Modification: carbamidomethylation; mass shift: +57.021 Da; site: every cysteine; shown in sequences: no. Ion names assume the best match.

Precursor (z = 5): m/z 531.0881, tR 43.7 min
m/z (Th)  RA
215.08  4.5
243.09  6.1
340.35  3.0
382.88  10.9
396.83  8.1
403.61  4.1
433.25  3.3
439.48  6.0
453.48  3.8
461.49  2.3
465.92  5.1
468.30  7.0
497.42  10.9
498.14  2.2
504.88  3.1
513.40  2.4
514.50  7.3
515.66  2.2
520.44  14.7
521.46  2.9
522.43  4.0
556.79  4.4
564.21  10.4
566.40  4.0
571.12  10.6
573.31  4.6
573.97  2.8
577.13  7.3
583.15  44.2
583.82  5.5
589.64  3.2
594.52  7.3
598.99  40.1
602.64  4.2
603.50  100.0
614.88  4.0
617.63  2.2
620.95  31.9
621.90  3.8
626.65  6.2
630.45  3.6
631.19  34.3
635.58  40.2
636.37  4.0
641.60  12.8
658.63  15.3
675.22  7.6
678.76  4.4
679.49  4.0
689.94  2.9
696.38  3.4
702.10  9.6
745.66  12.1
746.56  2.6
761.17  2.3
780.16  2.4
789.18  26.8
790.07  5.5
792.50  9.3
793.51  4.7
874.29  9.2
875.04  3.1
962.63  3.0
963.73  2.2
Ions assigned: y13++ at 702.10; y14++ +S at 745.66; y15++ +S at 789.18; y16+++ +L at 564.21; y17++ +G at 874.29; y17+++ at 583.15; y18+++ +I at 620.95; b2 +IE at 243.09; b5 +EGH at 566.40; b6 +L at 679.49; b7 +L at 792.50; b7++ at 396.83; b9 +IG at 962.63; y15-H2O+++ at 520.44; y4-H2O or y14+++ at 497.42; y12++ or y19+++ at 658.63; b7 isotope at 793.51; b9 isotope at 963.73
Best match: IEEGHLLIGLSSSGLHSN(+0.98)GFSLVRK
Certainty: 95%
Competing matches: none
Modified residues: deamidation on N18
Molecular formula: C117H191N33O37
Calculated monoisotopic mass: 2650.4079 Da
Intensity explained: 36%
Backbone bonds with an ion: 9 of 24
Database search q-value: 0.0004
From protein: Phosphoribosylformylglycinamidine cyclo-ligase (purM, P12043)
Location: 172-196
Measured neutral mass: 2650.404 Da
Residues whose order the peaks leave open: I1-E2, E3-H5, S13-K25

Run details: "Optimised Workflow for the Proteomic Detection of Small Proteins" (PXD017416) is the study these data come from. This sample is of Bacillus subtilis subsp. subtilis str. 168 origin. Sample details: strain: 168 trp+; material: cells (intracellular proteins); extract: Lys-C digest; method: LTQ Orbitrap Elite, CID. Tandem mass spectra were obtained by CID. Fragment tolerance: 0.5 m/z.